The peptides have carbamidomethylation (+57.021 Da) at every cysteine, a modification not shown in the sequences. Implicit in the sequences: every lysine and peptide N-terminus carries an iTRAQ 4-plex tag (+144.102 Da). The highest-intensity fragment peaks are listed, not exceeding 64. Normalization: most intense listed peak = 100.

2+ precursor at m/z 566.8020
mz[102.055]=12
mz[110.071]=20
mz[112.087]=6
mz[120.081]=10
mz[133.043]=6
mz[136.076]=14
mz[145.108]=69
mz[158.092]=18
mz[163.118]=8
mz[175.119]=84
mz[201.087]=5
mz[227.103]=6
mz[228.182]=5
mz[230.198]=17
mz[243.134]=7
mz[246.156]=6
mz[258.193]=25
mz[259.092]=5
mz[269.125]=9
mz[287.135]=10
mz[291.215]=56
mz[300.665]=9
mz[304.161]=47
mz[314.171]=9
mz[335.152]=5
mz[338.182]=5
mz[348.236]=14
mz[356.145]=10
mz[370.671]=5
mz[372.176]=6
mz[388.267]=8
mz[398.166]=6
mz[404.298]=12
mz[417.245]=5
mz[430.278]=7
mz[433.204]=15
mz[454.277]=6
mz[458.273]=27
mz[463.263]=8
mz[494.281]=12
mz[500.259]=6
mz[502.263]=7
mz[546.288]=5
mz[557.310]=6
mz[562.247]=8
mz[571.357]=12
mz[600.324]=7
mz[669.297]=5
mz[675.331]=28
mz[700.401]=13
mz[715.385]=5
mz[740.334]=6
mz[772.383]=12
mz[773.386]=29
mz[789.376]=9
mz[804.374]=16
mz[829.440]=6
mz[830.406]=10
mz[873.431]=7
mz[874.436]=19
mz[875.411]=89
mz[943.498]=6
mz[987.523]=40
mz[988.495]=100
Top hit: IAELEEER 0.99
Formula: C45[13C]3H81N12[15N]O18
Mass error: +0.1 ppm
Share of listed intensity explained: 49%
Backbone bonds with an ion: 7 of 7
Neutral mass: 1131.589 Da
Residues the ladder does not order: none
Peak identities: 175.119 is y1 +R | 304.161 is y2 +E | 433.204 is y3 +E | 562.247 is y4 +E | 675.331 is y5 +L | 804.374 is y6 +E | 875.411 is y7 +A | 258.193 is b1 +I | 458.273 is b3 +AE | 571.357 is b4 +L | 700.401 is b5 +E | 829.440 is b6 +E | 158.092 is y1-NH3 | 287.135 is y2-NH3 | 230.198 is a1 | 430.278 is a3 | 314.171 is AEL internal | 372.176 is ELE internal | 102.055 is immonium E | 112.087 is immonium R-NH3 | 145.108 is cleaved tag

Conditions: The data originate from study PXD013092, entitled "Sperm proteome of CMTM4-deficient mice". Organism: Mus musculus. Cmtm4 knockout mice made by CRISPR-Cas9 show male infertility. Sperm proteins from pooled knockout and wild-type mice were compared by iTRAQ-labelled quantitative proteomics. The sample: material: sperm; itraq mix: Cmtm4 knockout and wild type. Proteins were cut into peptides with trypsin. The measurements were made on Q Exactive.